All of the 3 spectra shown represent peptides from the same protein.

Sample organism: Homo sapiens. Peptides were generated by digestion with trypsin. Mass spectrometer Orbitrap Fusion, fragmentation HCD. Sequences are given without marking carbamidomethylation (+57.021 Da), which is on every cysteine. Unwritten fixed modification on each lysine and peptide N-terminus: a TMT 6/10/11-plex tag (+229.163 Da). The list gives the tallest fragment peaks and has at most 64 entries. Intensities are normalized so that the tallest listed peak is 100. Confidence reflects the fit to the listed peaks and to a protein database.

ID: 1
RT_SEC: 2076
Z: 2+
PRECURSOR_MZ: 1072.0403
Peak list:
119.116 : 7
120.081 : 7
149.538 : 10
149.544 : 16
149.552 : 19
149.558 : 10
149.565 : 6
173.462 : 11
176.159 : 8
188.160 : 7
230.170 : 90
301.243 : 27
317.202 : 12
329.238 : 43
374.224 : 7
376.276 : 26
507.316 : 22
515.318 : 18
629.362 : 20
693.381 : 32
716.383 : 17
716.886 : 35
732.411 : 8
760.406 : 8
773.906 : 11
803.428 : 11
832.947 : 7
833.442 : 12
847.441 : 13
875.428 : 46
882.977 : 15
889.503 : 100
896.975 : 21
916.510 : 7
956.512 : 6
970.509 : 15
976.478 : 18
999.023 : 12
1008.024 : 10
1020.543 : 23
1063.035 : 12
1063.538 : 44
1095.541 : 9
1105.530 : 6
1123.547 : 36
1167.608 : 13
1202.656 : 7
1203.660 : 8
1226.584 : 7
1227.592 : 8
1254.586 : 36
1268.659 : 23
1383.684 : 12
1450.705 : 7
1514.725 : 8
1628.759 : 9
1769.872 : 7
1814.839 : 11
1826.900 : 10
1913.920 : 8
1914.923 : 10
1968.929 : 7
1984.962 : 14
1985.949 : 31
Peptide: VWNMDTFMPVGEMK
Assignment confidence: confident, 99%
Alternatives: none found
Peak labels: 376.276: y1, 507.316: y2, 693.381: y4, 889.503: y6, 1020.543: y7, 1167.608: y8, 1268.659: y9, 1383.684: y10, 1514.725: y11, 1628.759: y12, 1814.839: y13, 329.238: b1, 515.318: b2, 629.362: b3, 760.406: b4, 875.428: b5, 976.478: b6, 1123.547: b7, 1254.586: b8, 1450.705: b10, 1105.530: b7-H2O, 301.243: a1, 732.411: a4, 1226.584: a8, 1063.035: p-H2O²⁺, 1063.538: p-NH3²⁺, 120.081: imm F, 230.170: intact tag, 1227.592: a8+i

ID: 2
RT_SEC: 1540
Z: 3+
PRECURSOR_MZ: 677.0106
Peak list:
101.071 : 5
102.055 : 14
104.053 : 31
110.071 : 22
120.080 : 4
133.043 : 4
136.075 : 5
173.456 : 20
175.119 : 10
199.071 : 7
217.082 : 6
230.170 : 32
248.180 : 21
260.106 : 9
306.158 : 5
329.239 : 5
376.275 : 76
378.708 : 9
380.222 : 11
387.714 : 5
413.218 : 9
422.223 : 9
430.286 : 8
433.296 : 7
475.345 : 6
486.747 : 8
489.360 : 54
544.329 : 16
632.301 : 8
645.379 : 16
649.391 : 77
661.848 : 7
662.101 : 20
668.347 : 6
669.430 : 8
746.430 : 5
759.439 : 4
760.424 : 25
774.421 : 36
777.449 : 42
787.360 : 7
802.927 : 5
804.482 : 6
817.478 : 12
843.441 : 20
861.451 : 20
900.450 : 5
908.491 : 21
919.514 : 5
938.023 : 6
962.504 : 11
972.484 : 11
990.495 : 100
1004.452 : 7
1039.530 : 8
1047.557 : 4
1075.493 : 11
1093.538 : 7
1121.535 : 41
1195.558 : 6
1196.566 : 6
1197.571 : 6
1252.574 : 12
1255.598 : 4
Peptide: TVNTESEMMQCLK
Assignment confidence: confident, 98%
Alternatives: none found
Peak labels: 376.275: y1, 489.360: y2, 649.391: y3, 777.449: y4, 908.491: y5, 1039.530: y6, 1255.598: y8, 430.286: b2, 544.329: b3, 645.379: b4, 774.421: b5, 861.451: b6, 990.495: b7, 1121.535: b8, 1252.574: b9, 759.439: y4-H2O, 760.424: y4-NH3, 843.441: b6-H2O, 972.484: b7-H2O, 746.430: a5, 962.504: a7, 1093.538: a8, 199.071: int ES-H2O, 217.082: int ES, 260.106: int MQ, 101.071: imm Q, 102.055: imm E, 104.053: imm M, 133.043: imm C(cam), 230.170: intact tag

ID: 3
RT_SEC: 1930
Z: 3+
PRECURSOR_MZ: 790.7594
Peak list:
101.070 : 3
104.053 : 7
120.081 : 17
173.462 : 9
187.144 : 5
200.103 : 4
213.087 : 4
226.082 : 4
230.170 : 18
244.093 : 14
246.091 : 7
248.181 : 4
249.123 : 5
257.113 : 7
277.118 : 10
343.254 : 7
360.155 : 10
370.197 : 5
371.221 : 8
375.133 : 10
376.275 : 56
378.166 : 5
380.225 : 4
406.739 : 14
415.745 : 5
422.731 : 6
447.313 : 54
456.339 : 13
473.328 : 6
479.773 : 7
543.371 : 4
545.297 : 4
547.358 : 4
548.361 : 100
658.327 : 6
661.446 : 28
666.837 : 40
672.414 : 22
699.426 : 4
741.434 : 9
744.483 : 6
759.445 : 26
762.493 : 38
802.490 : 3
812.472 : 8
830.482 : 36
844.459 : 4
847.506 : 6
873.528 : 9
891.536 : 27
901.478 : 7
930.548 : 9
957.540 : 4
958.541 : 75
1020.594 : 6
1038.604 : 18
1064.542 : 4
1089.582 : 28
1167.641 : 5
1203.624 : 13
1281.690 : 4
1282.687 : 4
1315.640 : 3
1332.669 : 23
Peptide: IISESAQMNEFETLTAK
Assignment confidence: confident, 99%
Alternatives: none found
Peak labels: 376.275: y1, 447.313: y2, 548.361: y3, 661.446: y4, 762.493: y5, 891.536: y6, 1038.604: y7, 1167.641: y8, 1281.690: y9, 343.254: b1, 456.339: b2, 543.371: b3, 672.414: b4, 759.445: b5, 830.482: b6, 958.541: b7, 1089.582: b8, 1203.624: b9, 1332.669: b10, 744.483: y5-H2O, 873.528: y6-H2O, 1020.594: y7-H2O, 741.434: b5-H2O, 812.472: b6-H2O, 1315.640: b10-NH3, 802.490: a6, 930.548: a7, 200.103: int AQ, 226.082: int NE-H2O, 244.093: int NE, 246.091: int MN, 249.123: int EF-CO, 277.118: int EF, 360.155: int FET-H2O, 375.133: int MNE, 378.166: int FET, 101.070: imm Q, 104.053: imm M, 120.081: imm F, 230.170: intact tag, 1282.687: y9+i

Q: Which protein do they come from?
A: Kinesin-like protein KIF21A (KIF21A, Q7Z4S6).